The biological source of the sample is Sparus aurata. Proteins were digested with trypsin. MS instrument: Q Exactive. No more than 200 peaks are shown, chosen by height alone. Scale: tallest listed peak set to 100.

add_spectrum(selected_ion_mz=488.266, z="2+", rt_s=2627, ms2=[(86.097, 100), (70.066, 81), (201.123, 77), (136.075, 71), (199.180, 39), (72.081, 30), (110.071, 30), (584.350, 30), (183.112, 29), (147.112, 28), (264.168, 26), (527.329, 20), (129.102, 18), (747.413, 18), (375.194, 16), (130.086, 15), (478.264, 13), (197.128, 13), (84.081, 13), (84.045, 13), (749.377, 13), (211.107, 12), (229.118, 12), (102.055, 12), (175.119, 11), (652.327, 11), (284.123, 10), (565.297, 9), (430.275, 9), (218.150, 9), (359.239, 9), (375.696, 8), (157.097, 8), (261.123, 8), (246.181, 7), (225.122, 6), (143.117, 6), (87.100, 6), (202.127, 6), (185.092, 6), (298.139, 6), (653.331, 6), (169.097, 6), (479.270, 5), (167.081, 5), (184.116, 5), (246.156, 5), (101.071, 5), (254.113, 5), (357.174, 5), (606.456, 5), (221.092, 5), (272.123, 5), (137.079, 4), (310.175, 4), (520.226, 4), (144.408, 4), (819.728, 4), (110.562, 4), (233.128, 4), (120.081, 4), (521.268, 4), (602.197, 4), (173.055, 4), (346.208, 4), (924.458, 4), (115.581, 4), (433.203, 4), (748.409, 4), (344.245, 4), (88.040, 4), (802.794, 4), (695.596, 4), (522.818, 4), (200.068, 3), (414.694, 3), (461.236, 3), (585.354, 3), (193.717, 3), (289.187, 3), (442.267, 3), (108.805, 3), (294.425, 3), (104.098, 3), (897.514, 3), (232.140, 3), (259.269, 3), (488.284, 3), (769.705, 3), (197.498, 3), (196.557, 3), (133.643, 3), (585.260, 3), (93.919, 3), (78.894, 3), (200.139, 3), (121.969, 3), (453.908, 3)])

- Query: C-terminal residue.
  The residue is arginine (R).

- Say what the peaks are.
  {"175.119": "y1 +R", "246.156": "y2 +A", "359.239": "y3 +L", "430.275": "y4 +A", "527.329": "y5 +P", "264.168": "y5(2+)", "584.350": "y6 +G", "747.413": "y7 +Y", "229.118": "b2 +EV", "211.107": "b2-H2O", "102.055": "a1", "201.123": "a2", "169.097": "internal PA", "221.092": "internal YG", "70.066": "immonium P", "72.081": "immonium V", "84.045": "immonium E-H2O", "86.097": "immonium L/I", "136.075": "immonium Y", "87.100": "immonium L/I M+1", "137.079": "immonium Y M+1", "202.127": "a2 M+1", "585.354": "y6 M+1"}

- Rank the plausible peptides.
  EVYGPALAR
Estimated confidence: very strong
Other contenders: none found

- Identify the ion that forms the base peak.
  The annotation at m/z 86.097 is immonium L/I, which stands for the immonium ion of leucine or isoleucine.

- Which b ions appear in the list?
  b2.

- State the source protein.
  Alpha-aminoadipic semialdehyde synthase, mitochondrial (AASS, A0A671V437), residues 971 to 979.

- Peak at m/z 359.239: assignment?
  You are looking at y3 at m/z 359.239, which corresponds to the last 3 residues (LAR), charge 1+.